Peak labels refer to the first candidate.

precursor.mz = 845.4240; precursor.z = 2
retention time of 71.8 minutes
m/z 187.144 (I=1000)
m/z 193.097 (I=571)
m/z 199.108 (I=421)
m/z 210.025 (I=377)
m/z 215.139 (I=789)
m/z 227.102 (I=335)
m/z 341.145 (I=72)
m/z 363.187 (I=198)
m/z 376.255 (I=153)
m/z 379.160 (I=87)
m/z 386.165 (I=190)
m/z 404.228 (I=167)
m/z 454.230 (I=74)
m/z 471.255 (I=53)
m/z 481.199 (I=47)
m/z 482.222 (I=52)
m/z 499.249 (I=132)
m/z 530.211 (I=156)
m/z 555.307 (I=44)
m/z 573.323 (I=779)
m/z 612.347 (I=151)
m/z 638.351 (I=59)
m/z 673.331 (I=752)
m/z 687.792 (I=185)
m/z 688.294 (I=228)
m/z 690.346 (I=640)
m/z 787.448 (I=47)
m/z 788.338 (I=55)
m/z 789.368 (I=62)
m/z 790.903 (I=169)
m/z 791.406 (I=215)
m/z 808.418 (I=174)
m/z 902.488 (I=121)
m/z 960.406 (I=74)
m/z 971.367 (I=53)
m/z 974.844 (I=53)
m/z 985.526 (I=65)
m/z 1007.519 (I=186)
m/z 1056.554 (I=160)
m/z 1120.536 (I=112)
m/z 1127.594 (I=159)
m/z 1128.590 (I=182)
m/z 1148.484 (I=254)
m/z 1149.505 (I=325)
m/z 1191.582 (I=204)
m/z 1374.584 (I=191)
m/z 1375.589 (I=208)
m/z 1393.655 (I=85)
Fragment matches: 363.187: y3; 573.323: y5; 787.448: y7; 902.488: y8; 1120.536: y10; 1191.582: y11; 386.165: b4; 499.249: b5; 555.307: y5-H2O; 1056.554: y10-CH4SO; 1127.594: y11-CH4SO; 482.222: b5-NH3; 471.255: a5; 1128.590: y11-CH4SO M+1
Candidate sequences: {"AAENIAAM[Oxidation]DLTPITDK": 0.90}
Calculated mass: 1688.8291 Da | Error: +2.6 ppm | Bond coverage: 7 of 15 | Protein match: Apolipoprotein B-100 (LOC106571178, A0A1S3M854) | Location: 3035-3050 | Precursor neutral mass: 1688.833 Da

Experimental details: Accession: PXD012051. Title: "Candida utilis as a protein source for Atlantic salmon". Taxon: Salmo salar. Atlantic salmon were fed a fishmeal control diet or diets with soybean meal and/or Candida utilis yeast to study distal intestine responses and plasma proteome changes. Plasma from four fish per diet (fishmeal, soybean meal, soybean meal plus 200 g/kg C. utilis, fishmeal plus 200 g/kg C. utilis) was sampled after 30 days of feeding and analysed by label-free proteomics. Experimental condition: material: blood plasma. Proteins were cut into peptides with trypsin. What were the spectra measured on? Q Exactive.